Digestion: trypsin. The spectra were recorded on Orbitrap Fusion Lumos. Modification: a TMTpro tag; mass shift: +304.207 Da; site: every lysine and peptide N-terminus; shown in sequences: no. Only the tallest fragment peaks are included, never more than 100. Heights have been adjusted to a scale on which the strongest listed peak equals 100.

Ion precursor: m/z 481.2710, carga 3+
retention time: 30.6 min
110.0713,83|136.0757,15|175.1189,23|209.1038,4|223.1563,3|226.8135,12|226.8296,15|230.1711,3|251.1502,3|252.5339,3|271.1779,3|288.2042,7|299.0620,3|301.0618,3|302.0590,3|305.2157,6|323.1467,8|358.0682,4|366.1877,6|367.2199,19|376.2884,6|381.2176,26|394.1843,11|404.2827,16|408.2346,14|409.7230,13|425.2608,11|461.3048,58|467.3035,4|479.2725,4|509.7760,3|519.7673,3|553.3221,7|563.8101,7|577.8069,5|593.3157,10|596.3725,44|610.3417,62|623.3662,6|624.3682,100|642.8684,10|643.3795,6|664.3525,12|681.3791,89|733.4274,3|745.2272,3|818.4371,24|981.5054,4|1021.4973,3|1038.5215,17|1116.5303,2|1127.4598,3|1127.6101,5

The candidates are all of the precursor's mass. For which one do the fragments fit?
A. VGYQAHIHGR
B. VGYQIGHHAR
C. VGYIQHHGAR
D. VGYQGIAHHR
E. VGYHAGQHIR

Answer: E

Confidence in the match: 99%
Interpreted peaks: 175.1189 is y(1)+ +R | 288.2042 is y(2)+ +I | 425.2608 is y(3)+ +H | 553.3221 is y(4)+ +Q | 610.3417 is y(5)+ +G | 681.3791 is y(6)+ +A | 818.4371 is y(7)+ +H | 409.7230 is y(7)++ | 981.5054 is y(8)+ +Y | 1038.5215 is y(9)+ +G | 519.7673 is y(9)++ | 404.2827 is b(1)+ +V | 461.3048 is b(2)+ +G | 624.3682 is b(3)+ +Y | 381.2176 is b(4)++ +H | 577.8069 is b(8)++ | 271.1779 is y(2)-NH3+ | 408.2346 is y(3)-NH3+ | 593.3157 is y(5)-NH3+ | 664.3525 is y(6)-NH3+ | 1021.4973 is y(9)-NH3+ | 376.2884 is a(1)+ | 596.3725 is a(3)+ | 209.1038 is internal HA | 223.1563 is internal HI-CO | 251.1502 is internal HI | 323.1467 is internal GQH | 394.1843 is internal HAGQ | 110.0713 is imm(H) | 136.0757 is imm(Y) | 305.2157 is whole tag